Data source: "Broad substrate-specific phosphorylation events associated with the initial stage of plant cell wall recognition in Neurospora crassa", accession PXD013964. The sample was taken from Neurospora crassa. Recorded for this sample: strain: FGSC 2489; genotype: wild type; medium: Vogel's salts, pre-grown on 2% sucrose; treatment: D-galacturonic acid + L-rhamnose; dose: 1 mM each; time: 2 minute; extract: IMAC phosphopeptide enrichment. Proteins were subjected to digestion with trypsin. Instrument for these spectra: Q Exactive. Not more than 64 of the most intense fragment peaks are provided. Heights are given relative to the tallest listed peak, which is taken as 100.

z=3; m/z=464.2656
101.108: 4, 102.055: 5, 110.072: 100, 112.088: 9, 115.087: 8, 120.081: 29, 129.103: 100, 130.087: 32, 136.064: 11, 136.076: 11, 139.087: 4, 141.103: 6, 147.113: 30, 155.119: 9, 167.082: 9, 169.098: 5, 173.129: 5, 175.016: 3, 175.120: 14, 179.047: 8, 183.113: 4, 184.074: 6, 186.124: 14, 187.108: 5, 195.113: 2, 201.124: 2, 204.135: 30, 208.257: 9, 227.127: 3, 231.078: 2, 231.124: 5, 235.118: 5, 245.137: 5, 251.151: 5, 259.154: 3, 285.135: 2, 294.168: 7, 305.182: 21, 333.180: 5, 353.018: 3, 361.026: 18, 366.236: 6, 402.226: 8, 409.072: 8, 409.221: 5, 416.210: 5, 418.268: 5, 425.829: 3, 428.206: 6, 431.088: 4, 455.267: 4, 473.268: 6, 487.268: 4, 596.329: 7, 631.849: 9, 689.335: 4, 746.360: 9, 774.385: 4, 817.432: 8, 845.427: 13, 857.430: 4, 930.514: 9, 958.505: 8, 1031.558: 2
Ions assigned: a1 (101.108) | imm(E) (102.055) | imm(R-NH3) (112.088) | imm(F) (120.081) | y1-H2O (129.103) | y1-NH3 (130.087) | y1 (147.113) | b2-NH3 (183.113) | y2-H2O (186.124) | y2-NH3 (187.108) | y4-NH3^2+ (201.124) | y2 (204.135) | y3 (305.182) | b7^2+ (409.221) | y4 (418.268) | b9^2+ (487.268) | y11^2+ (596.329) | y12^2+ (631.849) | b7 (817.432) | b8-NH3 (857.430)
Suggested sequence: KAANRFEGVLTGK [99%]
Mods: none
Formula: C61H103N19O18
Calculated mass: 1389.7728 Da
Precursor error: +1.5 ppm
Matched intensity: 47%
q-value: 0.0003
Residues whose order the peaks leave open: A3-E7, G8-V9